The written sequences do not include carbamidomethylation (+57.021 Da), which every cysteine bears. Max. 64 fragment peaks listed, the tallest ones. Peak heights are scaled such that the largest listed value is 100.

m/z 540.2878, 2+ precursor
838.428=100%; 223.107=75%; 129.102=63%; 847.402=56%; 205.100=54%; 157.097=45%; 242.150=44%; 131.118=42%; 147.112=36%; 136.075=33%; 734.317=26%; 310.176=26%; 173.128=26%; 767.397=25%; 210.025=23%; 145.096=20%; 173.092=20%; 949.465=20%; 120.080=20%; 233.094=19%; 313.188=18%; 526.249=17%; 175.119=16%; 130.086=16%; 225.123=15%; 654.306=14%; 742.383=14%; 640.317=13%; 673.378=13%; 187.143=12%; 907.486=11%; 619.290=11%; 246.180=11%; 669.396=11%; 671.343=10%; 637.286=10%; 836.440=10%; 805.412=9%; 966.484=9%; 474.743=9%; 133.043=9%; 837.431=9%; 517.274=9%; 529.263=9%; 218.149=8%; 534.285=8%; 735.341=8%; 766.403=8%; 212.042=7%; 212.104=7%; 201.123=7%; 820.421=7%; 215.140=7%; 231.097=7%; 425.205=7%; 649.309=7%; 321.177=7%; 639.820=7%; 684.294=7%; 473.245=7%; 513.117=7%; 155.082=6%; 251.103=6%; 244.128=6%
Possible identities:
#1 LQALQTDYK	99%
Calculated monoisotopic mass: 1078.5659 Da
Precursor error: -4.5 ppm
Cleavages seen: 8 of 8
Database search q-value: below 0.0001
Annotated peaks:
y1-H2O 129.102
y1-NH3 130.086
immonium Y 136.075
y1 147.112
b2-NH3 225.123
b2 242.150
y2 310.176
b3 313.188
y3 425.205
y8-H2O++ 474.743
y4 526.249
y5-NH3 637.286
y5 654.306
y6 767.397
y7-H2O 820.421
y7 838.428
y8-NH3 949.465
y8 966.484

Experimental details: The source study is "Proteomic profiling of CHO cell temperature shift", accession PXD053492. The sample was prepared from Cricetulus griseus. The sample: strain: CHO-K1 (monoclonal antibody producing); material: cells; medium: SFM-II; treatment: temperature shift to 31 °C. The peptides result from digestion with trypsin. Instrument and fragmentation method: Orbitrap Eclipse, HCD.